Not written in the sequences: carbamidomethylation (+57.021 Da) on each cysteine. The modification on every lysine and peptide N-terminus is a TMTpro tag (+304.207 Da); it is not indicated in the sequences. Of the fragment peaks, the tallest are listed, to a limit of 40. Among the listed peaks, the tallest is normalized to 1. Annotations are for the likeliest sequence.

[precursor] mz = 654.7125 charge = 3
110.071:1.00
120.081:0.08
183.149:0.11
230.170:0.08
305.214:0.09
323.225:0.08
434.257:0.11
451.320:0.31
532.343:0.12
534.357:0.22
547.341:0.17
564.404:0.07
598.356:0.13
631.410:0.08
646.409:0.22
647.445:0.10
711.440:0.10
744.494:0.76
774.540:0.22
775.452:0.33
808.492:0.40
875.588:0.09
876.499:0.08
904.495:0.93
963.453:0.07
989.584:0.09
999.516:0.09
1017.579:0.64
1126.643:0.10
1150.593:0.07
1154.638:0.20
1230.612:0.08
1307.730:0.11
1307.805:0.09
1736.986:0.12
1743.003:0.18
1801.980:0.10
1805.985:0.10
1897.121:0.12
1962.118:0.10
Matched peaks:
110.071,H immonium
305.214,intact tag
434.257,b1+
451.320,y1+
534.357,y2-CH4SO+
547.341,b2+
598.356,y2+
646.409,b3+
647.445,y3-CH4SO+
711.440,y3+
744.494,y4-CH4SO+
775.452,b4+
808.492,y4+
876.499,a5+
904.495,b5+
989.584,a6+
1017.579,b6+
1126.643,a7+
1154.638,b7+
1962.118,precursor+
Candidates:
#1 ELVEELHPLM(+15.99)K, 99%
Chemical formula: C76[13C]14H150N16[15N]4O25S
Monoisotopic mass: 1961.1153 Da
Precursor mass error: +0.2 ppm
Intensity explained: 75%
Backbone bonds with an ion: 10 of 10
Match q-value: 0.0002
From protein: FRY microtubule binding protein (Fry, A0A096MKB4)
Organism: Rattus norvegicus
Neutral mass: 1961.116 Da

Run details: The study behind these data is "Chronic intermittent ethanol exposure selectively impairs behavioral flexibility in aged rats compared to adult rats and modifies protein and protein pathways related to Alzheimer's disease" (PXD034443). Organism of origin: Rattus norvegicus. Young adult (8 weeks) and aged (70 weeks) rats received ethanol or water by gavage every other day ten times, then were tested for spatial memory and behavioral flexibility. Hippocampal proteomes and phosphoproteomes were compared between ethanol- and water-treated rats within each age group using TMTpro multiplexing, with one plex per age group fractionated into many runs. The sample: material: hippocampus; time: young adult (8 weeks old at start); tmt mix: ethanol gavage and water gavage rats; fraction: 22. The proteins underwent trypsin digestion. Measured on Q Exactive HF.